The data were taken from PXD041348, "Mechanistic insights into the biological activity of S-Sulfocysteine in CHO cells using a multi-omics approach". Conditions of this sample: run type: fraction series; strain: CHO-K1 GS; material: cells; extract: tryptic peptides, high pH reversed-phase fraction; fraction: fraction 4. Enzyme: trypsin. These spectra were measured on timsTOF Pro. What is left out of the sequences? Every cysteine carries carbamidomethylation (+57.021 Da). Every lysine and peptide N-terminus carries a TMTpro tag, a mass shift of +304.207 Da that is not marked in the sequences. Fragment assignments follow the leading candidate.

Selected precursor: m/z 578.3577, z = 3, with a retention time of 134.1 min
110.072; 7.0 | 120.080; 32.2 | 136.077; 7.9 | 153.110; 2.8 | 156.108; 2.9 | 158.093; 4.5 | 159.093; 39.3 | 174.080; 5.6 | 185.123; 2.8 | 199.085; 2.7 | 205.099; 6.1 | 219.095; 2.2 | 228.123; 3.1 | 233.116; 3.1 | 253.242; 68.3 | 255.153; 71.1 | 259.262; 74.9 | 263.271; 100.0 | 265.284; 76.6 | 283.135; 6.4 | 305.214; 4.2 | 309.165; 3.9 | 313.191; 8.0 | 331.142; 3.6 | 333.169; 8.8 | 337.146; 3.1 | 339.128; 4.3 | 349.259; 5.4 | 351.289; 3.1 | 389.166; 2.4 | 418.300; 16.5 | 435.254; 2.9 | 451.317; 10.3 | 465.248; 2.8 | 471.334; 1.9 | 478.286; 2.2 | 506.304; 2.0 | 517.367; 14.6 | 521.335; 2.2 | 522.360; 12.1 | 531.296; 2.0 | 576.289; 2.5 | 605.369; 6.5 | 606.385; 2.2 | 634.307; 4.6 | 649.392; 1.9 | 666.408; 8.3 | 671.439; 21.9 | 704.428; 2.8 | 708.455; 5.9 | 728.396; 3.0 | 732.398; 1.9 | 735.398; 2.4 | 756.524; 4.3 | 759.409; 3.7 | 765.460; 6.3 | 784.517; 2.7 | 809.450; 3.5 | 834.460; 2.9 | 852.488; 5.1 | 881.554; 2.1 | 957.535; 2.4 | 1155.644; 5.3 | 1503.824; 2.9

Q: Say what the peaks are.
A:
159.093  imm W
305.214  intact tag
418.300  b1
451.317  y1
517.367  b2
522.360  y2
649.392  y10-H2O^2+
671.439  b4
756.524  a5
765.460  y4
784.517  b5
852.488  y5

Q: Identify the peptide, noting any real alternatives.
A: IVPGLPSGWAK, confident

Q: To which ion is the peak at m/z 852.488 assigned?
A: For m/z 852.488, the assignment is y5: the last 5 residues (SGWAK), charge 1+.

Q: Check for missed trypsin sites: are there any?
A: None present.

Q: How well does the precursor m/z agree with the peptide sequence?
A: The mass error is -1.2 ppm, as the calculated m/z is 578.3584.